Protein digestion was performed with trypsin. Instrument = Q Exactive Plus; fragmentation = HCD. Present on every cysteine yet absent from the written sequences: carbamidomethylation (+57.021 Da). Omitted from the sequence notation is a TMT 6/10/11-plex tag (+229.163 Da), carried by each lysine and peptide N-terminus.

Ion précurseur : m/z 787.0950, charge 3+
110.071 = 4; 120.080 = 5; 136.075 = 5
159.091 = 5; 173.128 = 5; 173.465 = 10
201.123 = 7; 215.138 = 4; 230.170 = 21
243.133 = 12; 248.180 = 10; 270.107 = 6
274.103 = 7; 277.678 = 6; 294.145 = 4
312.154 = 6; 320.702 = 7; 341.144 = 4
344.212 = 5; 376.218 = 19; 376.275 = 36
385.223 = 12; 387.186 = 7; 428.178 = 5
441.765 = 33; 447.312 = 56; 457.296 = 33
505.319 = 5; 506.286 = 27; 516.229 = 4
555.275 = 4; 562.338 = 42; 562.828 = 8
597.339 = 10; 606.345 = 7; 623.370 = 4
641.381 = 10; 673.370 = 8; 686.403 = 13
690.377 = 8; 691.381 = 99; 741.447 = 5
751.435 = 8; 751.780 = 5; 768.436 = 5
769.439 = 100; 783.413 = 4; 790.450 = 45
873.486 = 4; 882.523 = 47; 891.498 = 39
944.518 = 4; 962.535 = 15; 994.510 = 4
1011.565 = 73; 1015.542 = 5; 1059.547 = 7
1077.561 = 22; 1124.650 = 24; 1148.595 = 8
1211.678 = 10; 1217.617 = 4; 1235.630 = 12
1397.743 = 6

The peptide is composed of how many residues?
Number of residues: 18.

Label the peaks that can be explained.
y1	376.275
y2	447.312
y3	562.338
y4	691.381
y5	790.450
y6	891.498
y7	962.535
y8	1077.561
y9	1148.595
y10	1235.630
b1	344.212
b2	457.296
b4	641.381
b5	769.439
b6	882.523
b7	1011.565
b8	1124.650
b9	1211.678
b11	1397.743
y4-H2O	673.370
y6-H2O	873.486
y7-H2O	944.518
y8-H2O	1059.547
y10-H2O	1217.617
b4-H2O	623.370
b5-H2O	751.435
a5	741.447
internal-LS-CO	173.128
internal-LS	201.123
internal-IE-CO	215.138
internal-IE	243.133
internal-SAD	274.103
internal-LSAD	387.186
internal-PSQIE	555.275
cleaved tag	230.170

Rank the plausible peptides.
{"NLPSQIELSADATVEDAK": "99%"}

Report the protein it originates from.
very-long-chain enoyl-CoA reductase (CTHT_0001860, G0RZ65, Chaetomium thermophilum), residues 20 to 37.

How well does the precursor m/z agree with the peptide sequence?
The calculated value is m/z 787.0967, and the resulting error is -2.2 ppm.

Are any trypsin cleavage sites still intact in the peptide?
None were missed.